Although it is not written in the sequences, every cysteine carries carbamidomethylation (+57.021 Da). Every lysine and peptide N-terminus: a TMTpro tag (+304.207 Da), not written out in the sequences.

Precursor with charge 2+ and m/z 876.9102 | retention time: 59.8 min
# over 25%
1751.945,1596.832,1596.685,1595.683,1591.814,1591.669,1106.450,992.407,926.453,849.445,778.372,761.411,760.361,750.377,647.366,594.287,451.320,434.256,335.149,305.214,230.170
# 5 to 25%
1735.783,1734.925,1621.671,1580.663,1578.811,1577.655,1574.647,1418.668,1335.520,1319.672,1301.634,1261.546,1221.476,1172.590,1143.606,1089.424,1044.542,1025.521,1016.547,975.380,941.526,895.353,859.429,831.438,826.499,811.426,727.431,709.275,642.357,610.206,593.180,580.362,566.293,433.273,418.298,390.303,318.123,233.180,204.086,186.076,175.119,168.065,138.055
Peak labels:
- 175.119: y1 +R
- 335.149: y2 +C
- 610.206: y4 +CD
- 709.275: y5 +V
- 895.353: y6 +W
- 992.407: y7 +P
- 1106.450: y8 +N
- 1221.476: y9 +D
- 1335.520: y10 +N
- 418.298: b1 +L
- 647.366: b3 +ND
- 761.411: b4 +N
- 1044.542: b6 +PW
- 1143.606: b7 +V
- 1418.668: b9 +CD
- 318.123: y2-NH3
- 593.180: y4-NH3
- 975.380: y7-NH3
- 1089.424: y8-NH3
- 390.303: a1
- 1016.547: a6
- 305.214: whole tag
Proposed peptides:
#1 LNDNPWVCDCR [99%]
Elemental formula: C67[13C]7H114N20[15N]2O23S2 | Precursor mass error: +0.8 ppm | Bond coverage: 9 of 10 | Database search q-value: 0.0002 | Species: Rattus norvegicus
Likely co-fragmented peptide: QTNYDVFEK (2+), giving y1 451.320, y2 580.362, y3 727.431, b4 811.426, y4 826.499, b5 926.453, y5 941.526, b6 1025.521, b7 1172.590, b8 1301.634, y8 1319.672

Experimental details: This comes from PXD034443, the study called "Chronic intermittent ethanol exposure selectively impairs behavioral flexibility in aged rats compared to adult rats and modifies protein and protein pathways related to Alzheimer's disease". Sample from Rattus norvegicus. Sample details: material: hippocampus; time: young adult (8 weeks old at start); tmt mix: ethanol gavage and water gavage rats; fraction: 23. The sample was digested using trypsin. Instrument | Q Exactive HF.